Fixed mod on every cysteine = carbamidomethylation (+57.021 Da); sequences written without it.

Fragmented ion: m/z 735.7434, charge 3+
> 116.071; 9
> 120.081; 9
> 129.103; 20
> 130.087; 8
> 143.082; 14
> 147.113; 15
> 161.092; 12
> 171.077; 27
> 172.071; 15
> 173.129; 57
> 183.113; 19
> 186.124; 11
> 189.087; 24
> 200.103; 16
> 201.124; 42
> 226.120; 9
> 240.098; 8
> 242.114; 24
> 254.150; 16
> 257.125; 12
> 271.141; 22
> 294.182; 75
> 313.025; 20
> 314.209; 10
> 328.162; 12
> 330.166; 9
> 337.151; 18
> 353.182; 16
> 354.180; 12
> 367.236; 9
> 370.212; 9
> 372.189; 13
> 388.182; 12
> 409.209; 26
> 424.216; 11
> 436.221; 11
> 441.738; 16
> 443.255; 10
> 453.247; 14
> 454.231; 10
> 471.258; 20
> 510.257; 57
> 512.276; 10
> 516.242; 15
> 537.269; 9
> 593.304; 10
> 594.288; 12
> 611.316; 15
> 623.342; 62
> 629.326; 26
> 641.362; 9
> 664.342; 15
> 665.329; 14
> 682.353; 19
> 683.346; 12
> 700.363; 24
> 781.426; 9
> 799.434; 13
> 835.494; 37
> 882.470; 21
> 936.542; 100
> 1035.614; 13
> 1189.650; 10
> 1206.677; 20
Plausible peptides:
1) STAQQLAVTVGNVTVIITDFK, very strong, 99%
Molecular formula: C98H165N25O32; Calculated monoisotopic mass: 2204.2052 Da; Observed mass: 2204.208 Da; Order taken from the database: S1-T2, A3-Q4, T9-V10, G11-N12, V15-I16
Fragment annotation: imm(F) = 120.081, y(1)-H2O+ = 129.103, y(1)-NH3+ = 130.087, y(1)+ = 147.113, a(2)+ = 161.092, b(2)-H2O+ = 171.077, GN internal = 172.071, VT-CO internal = 173.129, VT-H2O internal = 183.113, b(2)+ = 189.087, AQ internal = 200.103, VT internal = 201.124, b(3)-H2O+ = 242.114, QQ internal = 257.125, VGN internal = 271.141, y(2)+ = 294.182, TVI internal = 314.209, AQQ internal = 328.162, ITD internal = 330.166, QQL internal = 370.212, TVGN internal = 372.189, b(4)+ = 388.182, y(3)+ = 409.209, y(4)+ = 510.257, b(5)+ = 516.242, b(6)-H2O+ = 611.316, y(5)+ = 623.342, b(6)+ = 629.326, b(7)-H2O+ = 682.353, b(7)+ = 700.363, b(8)-H2O+ = 781.426, b(8)+ = 799.434, y(7)+ = 835.494, b(9)-H2O+ = 882.470, y(8)+ = 936.542, y(9)+ = 1035.614, y(11)-NH3+ = 1189.650, y(11)+ = 1206.677

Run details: The sample derives from Homo sapiens. Proteolysis: trypsin. Fragmentation used: HCD.